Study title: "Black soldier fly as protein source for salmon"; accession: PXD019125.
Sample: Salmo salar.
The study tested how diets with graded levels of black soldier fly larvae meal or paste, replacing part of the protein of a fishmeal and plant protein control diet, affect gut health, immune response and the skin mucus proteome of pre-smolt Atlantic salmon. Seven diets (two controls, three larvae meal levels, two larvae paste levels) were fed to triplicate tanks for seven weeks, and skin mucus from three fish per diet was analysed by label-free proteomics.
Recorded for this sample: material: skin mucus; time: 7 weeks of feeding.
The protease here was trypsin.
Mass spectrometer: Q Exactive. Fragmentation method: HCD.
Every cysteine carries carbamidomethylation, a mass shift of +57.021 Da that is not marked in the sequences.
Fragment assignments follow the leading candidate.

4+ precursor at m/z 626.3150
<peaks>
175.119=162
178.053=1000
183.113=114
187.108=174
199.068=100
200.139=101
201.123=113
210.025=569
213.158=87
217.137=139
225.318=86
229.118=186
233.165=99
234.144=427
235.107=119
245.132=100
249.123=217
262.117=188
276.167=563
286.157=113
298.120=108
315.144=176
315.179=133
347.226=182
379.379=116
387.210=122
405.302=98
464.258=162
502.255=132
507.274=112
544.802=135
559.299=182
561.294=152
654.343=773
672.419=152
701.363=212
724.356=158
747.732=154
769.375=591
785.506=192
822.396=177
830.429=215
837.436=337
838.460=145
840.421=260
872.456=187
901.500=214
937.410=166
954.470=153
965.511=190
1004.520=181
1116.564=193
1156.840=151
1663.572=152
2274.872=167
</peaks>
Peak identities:
m/z 654.343: y(6)
m/z 769.375: y(7)
m/z 234.144: y(2)
m/z 840.421: y(8)
m/z 701.363: b(12)²⁺
m/z 872.456: b(7)
m/z 347.226: y(3)
m/z 822.396: y(8)-H2O
m/z 937.410: y(9)-NH3
m/z 954.470: y(9)
m/z 315.179: b(2)
m/z 502.255: b(8)²⁺
Hits:
- KWKTDNVMILGDFNADGSYLSK: 0.90
Mods: none
Elemental formula: C112H172N28O35S
Monoisotopic mass: 2501.2261 Da
Matched intensity: 29%
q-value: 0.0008